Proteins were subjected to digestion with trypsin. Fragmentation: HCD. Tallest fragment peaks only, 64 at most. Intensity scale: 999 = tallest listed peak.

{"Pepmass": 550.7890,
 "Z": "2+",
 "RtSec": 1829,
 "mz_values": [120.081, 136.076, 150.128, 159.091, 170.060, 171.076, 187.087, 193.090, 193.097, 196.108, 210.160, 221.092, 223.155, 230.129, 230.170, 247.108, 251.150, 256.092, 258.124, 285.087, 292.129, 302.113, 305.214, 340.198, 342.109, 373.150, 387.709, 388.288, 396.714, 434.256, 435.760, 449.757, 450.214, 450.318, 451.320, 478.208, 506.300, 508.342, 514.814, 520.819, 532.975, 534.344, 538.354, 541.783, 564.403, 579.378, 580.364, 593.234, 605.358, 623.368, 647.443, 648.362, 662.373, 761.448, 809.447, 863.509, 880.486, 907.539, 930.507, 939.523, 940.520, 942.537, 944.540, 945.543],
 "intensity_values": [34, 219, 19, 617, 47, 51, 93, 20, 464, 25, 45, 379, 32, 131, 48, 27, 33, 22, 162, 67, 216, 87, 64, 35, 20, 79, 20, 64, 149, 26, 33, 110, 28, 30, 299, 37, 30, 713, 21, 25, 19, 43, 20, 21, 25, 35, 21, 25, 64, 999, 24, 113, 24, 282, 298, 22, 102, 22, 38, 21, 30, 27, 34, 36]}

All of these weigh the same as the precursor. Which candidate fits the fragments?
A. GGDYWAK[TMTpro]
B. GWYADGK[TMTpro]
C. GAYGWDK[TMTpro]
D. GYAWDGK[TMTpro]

GYAWDGK[TMTpro], choice D. Matched b and y ion counts: 1 for A, 5 for B, 3 for C and 9 for D.

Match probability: 95%
Peak labels:
Imm-Y: 136.076
Imm-W: 159.091
a2: 193.097
b2: 221.092
internal AW-28: 230.129
internal AW: 258.124
b3: 292.129
internal WD: 302.113
whole tag: 305.214
internal AWD: 373.150
y4-17(2+): 396.714
a4: 450.214
y1: 451.320
b4: 478.208
y2: 508.342
precursor-18(2+): 541.783
b5: 593.234
y3-18: 605.358
y3: 623.368
y4: 809.447
y5: 880.486